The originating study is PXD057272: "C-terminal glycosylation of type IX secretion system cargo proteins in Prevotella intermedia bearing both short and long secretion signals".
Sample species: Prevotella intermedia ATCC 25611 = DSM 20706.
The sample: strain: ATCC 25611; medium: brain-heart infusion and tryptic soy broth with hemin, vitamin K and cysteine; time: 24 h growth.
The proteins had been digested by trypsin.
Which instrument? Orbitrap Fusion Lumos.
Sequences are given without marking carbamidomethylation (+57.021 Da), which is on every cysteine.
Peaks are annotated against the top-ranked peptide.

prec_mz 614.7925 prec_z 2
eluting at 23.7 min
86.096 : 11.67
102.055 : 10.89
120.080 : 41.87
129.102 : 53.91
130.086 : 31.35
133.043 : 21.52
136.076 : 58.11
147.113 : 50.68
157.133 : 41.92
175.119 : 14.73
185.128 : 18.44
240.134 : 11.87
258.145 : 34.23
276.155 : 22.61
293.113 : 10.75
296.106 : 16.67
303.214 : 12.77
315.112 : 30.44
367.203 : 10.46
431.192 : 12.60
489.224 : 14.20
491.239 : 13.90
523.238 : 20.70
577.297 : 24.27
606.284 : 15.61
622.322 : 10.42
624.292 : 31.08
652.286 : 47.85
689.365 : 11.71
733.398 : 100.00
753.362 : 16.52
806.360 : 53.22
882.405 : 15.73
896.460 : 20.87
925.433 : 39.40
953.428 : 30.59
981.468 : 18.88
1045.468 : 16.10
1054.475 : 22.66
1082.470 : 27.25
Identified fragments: 147.11 -> y1, 276.16 -> y2, 577.30 -> y5, 489.22 -> b4, 652.29 -> b5, 806.36 -> b7, 953.43 -> b8, 1082.47 -> b9, 129.10 -> y1-H2O, 130.09 -> y1-NH3, 258.15 -> y2-H2O, 1054.48 -> y9-H2O, 624.29 -> a5, 925.43 -> a8, 606.28 -> prec-NH3^2+, 431.19 -> internal PGFE, 102.06 -> E immonium, 120.08 -> F immonium, 133.04 -> C(cam) immonium, 136.08 -> Y immonium
Interpretation: RATCYPGFEK
Estimated probability: 99%
Mods: only the fixed ones
Calculated monoisotopic mass: 1227.5706 Da
Explained intensity: 60%
Backbone bonds with an ion: 5 of 9
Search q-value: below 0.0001
Precursor neutral mass: 1227.570 Da
Residues whose order the peaks leave open: R1-C4, P6-G7
Likely interfering peptide: ALYEMKEM(+15.99)AK (2+, m/z 615.30): 185.13 -> b2, 622.32 -> y5, 753.36 -> y6, 882.41 -> y7, 1045.47 -> y8